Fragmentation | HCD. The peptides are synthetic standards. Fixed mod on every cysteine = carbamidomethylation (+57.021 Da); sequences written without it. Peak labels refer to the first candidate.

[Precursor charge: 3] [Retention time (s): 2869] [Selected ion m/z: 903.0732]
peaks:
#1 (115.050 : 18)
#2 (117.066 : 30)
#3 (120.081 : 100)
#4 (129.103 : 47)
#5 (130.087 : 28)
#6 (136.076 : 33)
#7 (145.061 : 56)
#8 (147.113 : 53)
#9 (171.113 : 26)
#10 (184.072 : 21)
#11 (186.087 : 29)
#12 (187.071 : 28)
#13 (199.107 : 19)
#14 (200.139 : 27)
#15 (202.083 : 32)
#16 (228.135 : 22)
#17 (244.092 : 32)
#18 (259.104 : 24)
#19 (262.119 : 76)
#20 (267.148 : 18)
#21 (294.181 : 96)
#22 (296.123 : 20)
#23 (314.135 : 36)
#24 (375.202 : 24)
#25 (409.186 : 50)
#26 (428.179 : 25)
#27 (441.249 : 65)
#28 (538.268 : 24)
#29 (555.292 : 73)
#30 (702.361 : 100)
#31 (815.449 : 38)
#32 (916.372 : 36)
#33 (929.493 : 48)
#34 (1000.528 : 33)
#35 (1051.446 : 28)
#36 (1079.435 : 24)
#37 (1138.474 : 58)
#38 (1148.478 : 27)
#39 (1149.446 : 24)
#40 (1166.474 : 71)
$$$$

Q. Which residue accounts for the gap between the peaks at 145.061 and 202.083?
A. The gap comes to 57.022. The residue that fits is glycine (G), residue mass 57.021.

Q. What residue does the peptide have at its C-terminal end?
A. K = lysine.

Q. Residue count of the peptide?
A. Length: 24 residues.

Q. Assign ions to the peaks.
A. 120.081 = imm F | 702.361 = y5 | 294.181 = y2 | 262.119 = internal FN | 555.292 = y4 | 1166.474 = b11 | 441.249 = y3 | 1138.474 = a11 | 145.061 = b2 | 147.113 = y1 | 409.186 = internal FNF | 929.493 = y7 | 129.103 = y1-H2O | 815.449 = y6 | 314.135 = internal PTD | 916.372 = b9 | 136.076 = imm Y | 1000.528 = y8 | 244.092 = internal EN | 202.083 = b3 | 117.066 = a2 | 186.087 = internal NA | 130.087 = y1-NH3 | 187.071 = internal GE | 1051.446 = a10 | 200.139 = internal NI-CO | 171.113 = internal PT-CO | 428.179 = internal PTDN | 375.202 = internal NIF | 259.104 = b4 | 1149.446 = b11-NH3 | 1079.435 = b10 | 538.268 = y4-NH3 | 228.135 = internal NI | 184.072 = b3-H2O | 296.123 = internal PTD-H2O | 199.107 = internal PT | 115.050 = internal GG

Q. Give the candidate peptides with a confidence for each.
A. SGGGENEERYSPTDNNANIFNFFK (prob. 99%)

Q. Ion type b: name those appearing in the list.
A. b2, b3, b4, b9, b10 and b11.

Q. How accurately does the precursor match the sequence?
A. The m/z should be 903.0722 in theory, so the error is +1.2 ppm.